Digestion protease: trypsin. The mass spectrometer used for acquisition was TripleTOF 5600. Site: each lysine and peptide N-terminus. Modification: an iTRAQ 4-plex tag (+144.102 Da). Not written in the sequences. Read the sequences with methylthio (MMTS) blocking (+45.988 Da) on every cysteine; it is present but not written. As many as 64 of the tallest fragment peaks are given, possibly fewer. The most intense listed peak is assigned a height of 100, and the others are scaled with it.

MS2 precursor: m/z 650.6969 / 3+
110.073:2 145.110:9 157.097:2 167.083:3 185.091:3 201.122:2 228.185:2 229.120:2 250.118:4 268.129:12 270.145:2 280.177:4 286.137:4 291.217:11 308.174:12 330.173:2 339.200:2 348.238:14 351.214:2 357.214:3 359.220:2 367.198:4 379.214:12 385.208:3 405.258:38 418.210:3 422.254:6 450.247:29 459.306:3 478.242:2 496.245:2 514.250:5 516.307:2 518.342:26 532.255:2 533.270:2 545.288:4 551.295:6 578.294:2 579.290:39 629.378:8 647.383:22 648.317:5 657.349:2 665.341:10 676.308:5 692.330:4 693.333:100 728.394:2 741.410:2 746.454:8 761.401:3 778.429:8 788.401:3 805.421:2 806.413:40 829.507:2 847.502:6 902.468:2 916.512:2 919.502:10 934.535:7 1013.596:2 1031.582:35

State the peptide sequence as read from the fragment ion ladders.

The neutral mass calculated from the precursor m/z 650.6969 and charge 3+ is 1949.069 Da.

For the y series, read from the C-terminus and start from water plus a proton (19.018):
y1 291.217: +272.199 = K(+144.10)
y2 348.238: +57.021 = G
y3 405.258: +57.020 = G
y4 518.342: +113.084 = L/I
y5 647.383: +129.041 = E
y6 746.454: +99.071 = V
y7 847.502: +101.048 = T
y8 934.535: +87.033 = S
y9 1031.582: +97.047 = P
Between the last y ion and the whole peptide (MH+): 918.49 = an unassigned stretch

b ions in order from the N-terminus, measured from a proton (1.007):
b1 308.174: +307.167 = Y with the terminal +144.10
b2 379.214: +71.040 = A
b3 450.247: +71.033 = A
b4 579.290: +129.043 = E
b5 693.333: +114.043 = N
b6 806.413: +113.080 = L/I
b7 919.502: +113.089 = L/I

The matching peptide is YAAENIIPSTVELGGK; 1949.071 Da is its calculated mass. Telling L from I takes more than these masses.

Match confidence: near certain
What each peak is: 145.110 -> cleaved tag, 157.097 -> PS-CO internal, 167.083 -> PS-H2O internal, 185.091 -> PS internal, 201.122 -> TV internal, 229.120 -> VE internal, 268.129 -> PST-H2O internal, 280.177 -> a1, 286.137 -> PST internal, 291.217 -> y1, 308.174 -> b1, 348.238 -> y2, 351.214 -> a2, 379.214 -> b2, 385.208 -> PSTV internal, 405.258 -> y3, 422.254 -> a3, 450.247 -> b3, 514.250 -> PSTVE internal, 518.342 -> y4, 551.295 -> a4, 579.290 -> b4, 629.378 -> y11++, 647.383 -> y5, 665.341 -> a5, 676.308 -> b5-NH3, 693.333 -> b5, 746.454 -> y6, 788.401 -> b6-H2O, 806.413 -> b6, 847.502 -> y7, 902.468 -> b7-NH3, 916.512 -> y8-H2O, 919.502 -> b7, 934.535 -> y8, 1031.582 -> y9